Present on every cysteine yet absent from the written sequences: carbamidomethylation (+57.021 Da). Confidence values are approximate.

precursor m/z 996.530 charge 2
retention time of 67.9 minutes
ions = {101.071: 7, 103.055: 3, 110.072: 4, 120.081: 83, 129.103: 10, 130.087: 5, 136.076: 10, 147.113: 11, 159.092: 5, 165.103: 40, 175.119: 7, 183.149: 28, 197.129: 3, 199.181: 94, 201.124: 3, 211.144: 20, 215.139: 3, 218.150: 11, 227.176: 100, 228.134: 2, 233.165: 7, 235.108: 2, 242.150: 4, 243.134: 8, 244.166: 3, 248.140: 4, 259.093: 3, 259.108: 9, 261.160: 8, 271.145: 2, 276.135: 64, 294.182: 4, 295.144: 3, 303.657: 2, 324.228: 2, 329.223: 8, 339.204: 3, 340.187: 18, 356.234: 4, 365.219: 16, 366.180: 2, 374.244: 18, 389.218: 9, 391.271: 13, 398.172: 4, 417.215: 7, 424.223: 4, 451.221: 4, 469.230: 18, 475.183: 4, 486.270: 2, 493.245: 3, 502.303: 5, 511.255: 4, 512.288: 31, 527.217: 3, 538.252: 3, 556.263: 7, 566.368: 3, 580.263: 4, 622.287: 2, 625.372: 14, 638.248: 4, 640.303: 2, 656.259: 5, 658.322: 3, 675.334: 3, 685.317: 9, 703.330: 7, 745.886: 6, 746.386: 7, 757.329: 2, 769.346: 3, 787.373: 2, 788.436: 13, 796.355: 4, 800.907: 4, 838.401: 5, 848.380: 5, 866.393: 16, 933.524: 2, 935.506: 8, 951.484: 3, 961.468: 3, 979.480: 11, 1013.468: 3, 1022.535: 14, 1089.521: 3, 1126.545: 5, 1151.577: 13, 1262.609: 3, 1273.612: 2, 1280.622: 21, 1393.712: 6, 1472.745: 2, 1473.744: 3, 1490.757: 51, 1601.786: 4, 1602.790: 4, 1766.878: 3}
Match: LIFQPIEESFYIFFAK
Est. probability: 0.99
Alternative assignments: none
Molecular formula: C101H142N18O24
Calculated mass: 1991.0444 Da
Share of listed intensity explained: 77%
Backbone bonds with an ion: 14 of 15
Protein match: Man(5)GlcNAc(2)-PP-dolichol translocation protein RFT1 (RFT1, Q96AA3)
Precursor neutral mass: 1991.045 Da
Residues the ladder does not order: none
Fragment matches: 227.176 [b2+], 199.181 [a2+], 120.081 [Imm-F], 276.135 [internal-FQ], 1490.757 [y12+], 512.288 [y4+], 183.149 [internal-PI-CO], 1280.622 [y10+], 211.144 [internal-PI], 374.244 [b3+], 340.187 [internal-PIE], 469.230 [internal-PIEE], 365.219 [y3+], 1022.535 [y8+], 625.372 [y5+], 1151.577 [y9+], 788.436 [y6+], 218.150 [y2+], 147.113 [y1+], 136.076 [Imm-Y], 129.103 [y1-H2O+], 389.218 [internal-IFQ], 261.160 [internal-IF], 935.506 [y7+], 243.134 [internal-IE], 746.386 [y12++ isotope], 101.071 [Imm-Q], 233.165 [internal-IF-CO], 703.330 [internal-PIEESF], 556.263 [internal-PIEES], 745.886 [y12++], 1393.712 [y11+], 130.087 [y1-NH3+], 502.303 [b4+], 424.223 [internal-FYI], 1602.790 [y13-NH3+ isotope], 1601.786 [y13-NH3+], 398.172 [internal-SFY], 248.140 [internal-FQ-CO], 356.234 [b3-H2O+], 511.255 [internal-SFYI], 800.907 [y13-H2O++], 201.124 [y2-NH3+], 295.144 [internal-FF], 259.093 [internal-EE], 339.204 [internal-QPI], 1473.744 [y12-NH3+], 1262.609 [y10-H2O+], 527.217 [internal-ESFY], 215.139 [internal-IE-CO], 366.180 [internal-FFA], 1472.745 [y12-H2O+], 486.270 [internal-IFQP], 235.108 [internal-SF]

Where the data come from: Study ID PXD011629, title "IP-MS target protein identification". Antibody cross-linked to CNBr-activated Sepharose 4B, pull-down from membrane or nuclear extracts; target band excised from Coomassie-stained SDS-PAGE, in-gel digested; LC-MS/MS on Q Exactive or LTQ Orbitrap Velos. The digesting enzyme was trypsin. Fragmented using HCD.